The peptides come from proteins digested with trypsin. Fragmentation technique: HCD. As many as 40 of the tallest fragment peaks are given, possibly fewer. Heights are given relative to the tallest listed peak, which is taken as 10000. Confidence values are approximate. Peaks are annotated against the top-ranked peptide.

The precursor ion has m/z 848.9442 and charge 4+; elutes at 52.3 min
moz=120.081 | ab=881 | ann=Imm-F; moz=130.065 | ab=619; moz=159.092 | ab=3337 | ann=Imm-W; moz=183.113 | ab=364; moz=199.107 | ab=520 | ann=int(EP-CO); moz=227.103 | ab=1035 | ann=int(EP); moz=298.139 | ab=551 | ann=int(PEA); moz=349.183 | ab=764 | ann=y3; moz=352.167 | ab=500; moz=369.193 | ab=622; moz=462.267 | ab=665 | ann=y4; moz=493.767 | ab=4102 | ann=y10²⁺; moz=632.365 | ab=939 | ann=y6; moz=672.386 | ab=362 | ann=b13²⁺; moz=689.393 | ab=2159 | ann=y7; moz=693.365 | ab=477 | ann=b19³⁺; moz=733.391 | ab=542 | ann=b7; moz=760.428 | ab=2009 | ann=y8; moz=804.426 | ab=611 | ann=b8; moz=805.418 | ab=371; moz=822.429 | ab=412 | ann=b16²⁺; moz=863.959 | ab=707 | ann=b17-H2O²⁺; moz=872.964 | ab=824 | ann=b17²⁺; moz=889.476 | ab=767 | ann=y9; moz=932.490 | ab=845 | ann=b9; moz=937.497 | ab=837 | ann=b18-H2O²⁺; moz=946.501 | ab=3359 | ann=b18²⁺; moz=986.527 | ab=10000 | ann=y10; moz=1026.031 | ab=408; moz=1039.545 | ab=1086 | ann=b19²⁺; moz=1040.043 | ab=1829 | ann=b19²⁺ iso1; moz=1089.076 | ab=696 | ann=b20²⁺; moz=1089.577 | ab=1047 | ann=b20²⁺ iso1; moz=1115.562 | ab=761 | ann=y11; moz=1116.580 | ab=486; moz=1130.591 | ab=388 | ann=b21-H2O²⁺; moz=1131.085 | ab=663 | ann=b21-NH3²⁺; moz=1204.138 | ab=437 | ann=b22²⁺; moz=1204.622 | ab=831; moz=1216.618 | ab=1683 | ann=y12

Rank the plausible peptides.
{"GFEGKLTAQGKLLGQDTFWVTEPEAGGLLSSR": "confident"}

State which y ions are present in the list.
y3, y4, y6, y7, y8, y9, y10, y11 and y12.